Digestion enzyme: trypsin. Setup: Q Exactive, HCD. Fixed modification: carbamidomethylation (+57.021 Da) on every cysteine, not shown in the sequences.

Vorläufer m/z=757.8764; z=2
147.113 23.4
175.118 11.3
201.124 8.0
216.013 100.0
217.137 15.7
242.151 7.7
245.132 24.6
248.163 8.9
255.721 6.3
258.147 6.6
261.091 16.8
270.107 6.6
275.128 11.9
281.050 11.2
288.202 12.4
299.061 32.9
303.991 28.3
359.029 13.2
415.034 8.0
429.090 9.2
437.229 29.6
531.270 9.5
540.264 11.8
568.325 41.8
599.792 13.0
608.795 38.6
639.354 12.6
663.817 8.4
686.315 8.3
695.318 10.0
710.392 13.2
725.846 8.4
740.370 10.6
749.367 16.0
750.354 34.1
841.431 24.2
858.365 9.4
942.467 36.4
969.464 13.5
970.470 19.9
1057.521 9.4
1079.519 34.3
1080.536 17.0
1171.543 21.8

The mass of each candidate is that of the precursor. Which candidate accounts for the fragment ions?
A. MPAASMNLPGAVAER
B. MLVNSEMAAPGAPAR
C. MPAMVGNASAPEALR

MLVNSEMAAPGAPAR, choice B. The b and y ions that match come to 1 for A, 9 for B and 2 for C.

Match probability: 99%
Assigned peaks:
175.12  y1
568.33  y6
639.35  y7
710.39  y8
841.43  y9
970.47  y10
1057.52  y11
1171.54  y12
245.13  b2
217.14  a2
749.37  prec-NH3++